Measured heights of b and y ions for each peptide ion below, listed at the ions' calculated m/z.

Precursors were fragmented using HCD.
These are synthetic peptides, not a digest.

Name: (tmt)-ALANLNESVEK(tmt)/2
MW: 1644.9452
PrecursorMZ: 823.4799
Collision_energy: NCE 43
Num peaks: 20
301.21 100 b1
376.28 40 y1
414.29 59 b2
485.33 39 b3
505.32 21 y2
599.37 47 b4
604.39 8 y3
691.42 12 y4
712.46 12 b5
820.46 5 y5
826.50 9 b6
934.50 6 y6
955.54 7 b7
1042.57 5 b8
1047.59 2 y7
1141.64 1 b9
1161.63 2 y8
1232.67 2 y9
1270.68 1 b10
1345.75 1 y10

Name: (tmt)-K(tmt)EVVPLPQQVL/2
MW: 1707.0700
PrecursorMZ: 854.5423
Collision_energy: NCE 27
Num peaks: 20
132.10 2 y1
231.17 2 y2
359.23 8 y3
506.33 2 b5²⁺
562.88 27 b6²⁺
584.34 58 y5
587.43 3 b1
611.40 3 b7²⁺
675.43 22 b8²⁺
697.42 1 y6
716.47 3 b2
739.46 90 b9²⁺
788.99 100 b10²⁺
794.48 24 y7
815.54 9 b3
893.55 2 y8
914.61 51 b4
1011.66 2 b5
1124.74 54 b6
1349.86 6 b8

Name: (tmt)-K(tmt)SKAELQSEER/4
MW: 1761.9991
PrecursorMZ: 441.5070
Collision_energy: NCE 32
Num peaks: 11
175.12 25 y1
304.16 27 y2
401.78 75 b3²⁺
433.20 20 y3
437.30 41 b4²⁺
501.82 100 b5²⁺
520.24 68 y4
558.36 32 b6²⁺
622.39 6 b7²⁺
648.29 36 y5
761.38 14 y6

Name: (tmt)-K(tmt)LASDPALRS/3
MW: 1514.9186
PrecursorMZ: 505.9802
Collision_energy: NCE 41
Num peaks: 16
106.05 2 y1
262.15 3 y2
294.22 13 b1²⁺
350.76 9 b2²⁺
375.24 1 y3
386.28 9 b3²⁺
429.79 8 b4²⁺
446.27 2 y4
487.31 94 b5²⁺
535.83 11 b6²⁺
543.32 100 y5
571.35 12 b7²⁺
587.43 3 b1
627.89 1 b8²⁺
929.51 2 y9
973.61 2 b5

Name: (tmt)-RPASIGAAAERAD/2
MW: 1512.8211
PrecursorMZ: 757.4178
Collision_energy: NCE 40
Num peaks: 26
134.04 2 y1
205.08 8 y2
361.18 32 y3
386.27 67 b1
406.25 5 b6²⁺
441.77 18 b7²⁺
477.29 28 b8²⁺
490.23 3 y4
512.81 22 b9²⁺
554.36 2 b3
577.33 22 b10²⁺
632.30 5 y6
641.39 12 b4
655.38 36 b11²⁺
690.90 11 b12²⁺
754.48 3 b5
760.36 13 y8
811.50 4 b6
873.44 8 y9
882.54 7 b7
953.57 7 b8
960.47 8 y10
1024.61 7 b9
1031.51 4 y11
1128.56 100 y12
1153.65 14 b10

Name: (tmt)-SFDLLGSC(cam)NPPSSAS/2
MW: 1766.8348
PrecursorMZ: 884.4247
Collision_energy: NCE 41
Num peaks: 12
177.09 2 y2
317.20 11 b1
448.20 14 y5
464.27 7 b2
545.26 43 y6
579.30 100 b3
692.38 66 b4
805.47 32 b5
862.49 19 b6
949.52 10 b7
1109.55 3 b8
1223.59 8 b9

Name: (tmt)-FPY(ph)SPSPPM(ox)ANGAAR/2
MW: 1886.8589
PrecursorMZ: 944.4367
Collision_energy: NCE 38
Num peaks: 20
175.12 12 y1
246.16 3 y2
317.19 2 y3
374.21 7 y4
377.24 100 b1
450.72 2 y9²⁺
474.29 3 b2
488.26 5 y5
559.29 7 y6
717.32 4 b3
756.32 1 y14²⁺
803.38 2 y8
804.35 6 b4
900.44 8 y9
987.47 1 y10
988.44 8 b6
1084.52 4 y11
1085.49 2 b7
1171.55 2 y12
1511.63 4 y14

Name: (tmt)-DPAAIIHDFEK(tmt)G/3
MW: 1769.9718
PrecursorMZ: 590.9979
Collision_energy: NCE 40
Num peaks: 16
345.20 32 b1
433.30 23 y2
442.25 3 b2
474.28 2 b7²⁺
481.25 14 y6²⁺
513.29 20 b3
531.79 9 b8²⁺
537.79 1 y7²⁺
562.34 16 y3
584.32 100 b4
697.41 74 b5
709.41 38 y4
810.49 24 b6
824.44 43 y5
961.49 15 y6
1074.58 2 y7

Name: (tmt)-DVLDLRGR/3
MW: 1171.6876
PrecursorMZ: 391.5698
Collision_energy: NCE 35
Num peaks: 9
175.12 2 y1
194.62 1 y3²⁺
232.14 4 y2
251.17 100 y4²⁺
345.20 7 b1
414.76 4 y7²⁺
444.27 9 b2
557.35 4 b3
672.38 19 b4

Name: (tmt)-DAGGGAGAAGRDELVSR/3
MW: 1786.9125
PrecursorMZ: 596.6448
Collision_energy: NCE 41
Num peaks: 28
175.12 80 y1
262.15 24 y2
345.20 48 b1
361.22 13 y3
416.23 17 b2
437.74 1 y7²⁺
466.25 2 y8²⁺
473.26 21 b3
474.30 24 y4
501.77 2 y9²⁺
530.28 30 b4
535.78 4 b11²⁺
587.30 100 b5
593.29 20 b12²⁺
603.35 38 y5
629.83 2 y13²⁺
657.82 26 b13²⁺
658.34 40 b6
686.85 3 y15²⁺
714.36 10 b14²⁺
715.36 70 b7
718.37 22 y6
722.37 15 y16²⁺
786.39 21 b8
807.41 2 b16²⁺
857.43 10 b9
914.45 20 b10
1070.55 5 b11

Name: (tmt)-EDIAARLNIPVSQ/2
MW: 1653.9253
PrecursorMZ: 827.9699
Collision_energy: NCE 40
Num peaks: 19
147.08 33 y1
234.11 60 y2
359.21 29 b1
430.23 29 y4
443.25 17 b6²⁺
474.24 100 b2
556.82 56 b8²⁺
587.32 33 b3
613.36 15 b9²⁺
658.36 44 b4
661.89 27 b10²⁺
711.42 15 b11²⁺
729.40 25 b5
885.50 6 b6
926.54 6 y8
1068.62 12 y10
1112.63 17 b8
1181.70 31 y11
1296.73 10 y12

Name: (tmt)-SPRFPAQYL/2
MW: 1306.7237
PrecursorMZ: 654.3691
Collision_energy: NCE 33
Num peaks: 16
132.10 8 y1
295.17 49 y2
317.20 51 b1
359.22 8 b4²⁺
407.74 4 b5²⁺
423.22 6 y3
443.26 19 b6²⁺
507.29 100 b7²⁺
570.36 10 b3
588.82 89 b8²⁺
591.31 17 y5
717.42 9 b4
738.38 9 y6
991.54 35 y8
1013.57 22 b7
1176.64 2 b8

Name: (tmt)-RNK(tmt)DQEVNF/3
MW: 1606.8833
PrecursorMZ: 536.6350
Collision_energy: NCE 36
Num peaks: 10
166.09 26 y1
250.66 3 b2²⁺
280.13 12 y2
386.27 4 b1
429.29 4 b3²⁺
486.80 100 b4²⁺
550.83 11 b5²⁺
615.35 84 b6²⁺
664.89 22 b7²⁺
721.91 33 b8²⁺

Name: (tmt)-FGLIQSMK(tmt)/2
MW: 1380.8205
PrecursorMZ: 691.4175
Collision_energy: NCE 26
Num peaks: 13
376.28 43 y1
377.24 62 b1
434.26 25 b2
507.32 22 y2
547.34 98 b3
594.35 58 y3
660.43 98 b4
722.41 100 y4
788.49 53 b5
835.49 75 y5
875.52 25 b6
948.57 16 y6
1005.60 78 y7